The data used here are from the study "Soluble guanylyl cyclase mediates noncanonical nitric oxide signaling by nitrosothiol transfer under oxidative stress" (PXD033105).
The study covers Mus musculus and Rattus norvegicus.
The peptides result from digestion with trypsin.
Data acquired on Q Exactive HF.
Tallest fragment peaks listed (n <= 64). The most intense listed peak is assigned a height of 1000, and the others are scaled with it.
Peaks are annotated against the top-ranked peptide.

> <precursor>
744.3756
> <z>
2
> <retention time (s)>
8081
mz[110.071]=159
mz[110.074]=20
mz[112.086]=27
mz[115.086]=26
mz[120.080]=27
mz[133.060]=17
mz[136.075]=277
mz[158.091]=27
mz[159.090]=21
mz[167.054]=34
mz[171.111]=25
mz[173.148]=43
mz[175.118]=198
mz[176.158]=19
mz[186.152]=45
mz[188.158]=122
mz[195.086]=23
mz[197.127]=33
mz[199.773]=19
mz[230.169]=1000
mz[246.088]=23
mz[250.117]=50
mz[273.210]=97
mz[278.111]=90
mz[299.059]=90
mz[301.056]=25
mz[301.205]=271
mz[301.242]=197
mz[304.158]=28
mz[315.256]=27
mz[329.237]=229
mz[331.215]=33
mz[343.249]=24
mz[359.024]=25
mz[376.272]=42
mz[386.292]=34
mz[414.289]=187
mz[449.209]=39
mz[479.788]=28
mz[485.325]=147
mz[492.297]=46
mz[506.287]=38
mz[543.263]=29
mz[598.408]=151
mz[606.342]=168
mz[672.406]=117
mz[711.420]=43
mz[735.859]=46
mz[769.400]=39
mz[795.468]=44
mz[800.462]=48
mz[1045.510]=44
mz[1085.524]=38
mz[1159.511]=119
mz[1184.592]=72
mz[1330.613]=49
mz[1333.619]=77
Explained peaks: 175.12: y1 +R; 304.16: y2 +E; 1159.51: y9; 329.24: b1 +[TMT6plex]-V; 492.30: b2 +Y; 606.34: b3 +N; 769.40: b4 +Y; 1085.52: b7 +MNA; 1184.59: b8 +V; 158.09: y1-17; 301.24: a1; 735.86: p-17^2+; 112.09: imm R-17; 136.08: imm Y; 230.17: cleaved tag
Sequences that fit:
* [TMT6plex]-VYNYMNAVER (high)
Calculated monoisotopic mass: 1486.7441 Da
Intensity explained: 50%
Backbone bonds with an ion: 7 of 9
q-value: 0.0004
Precursor neutral mass: 1486.737 Da
Residues the ladder does not order: M5-A7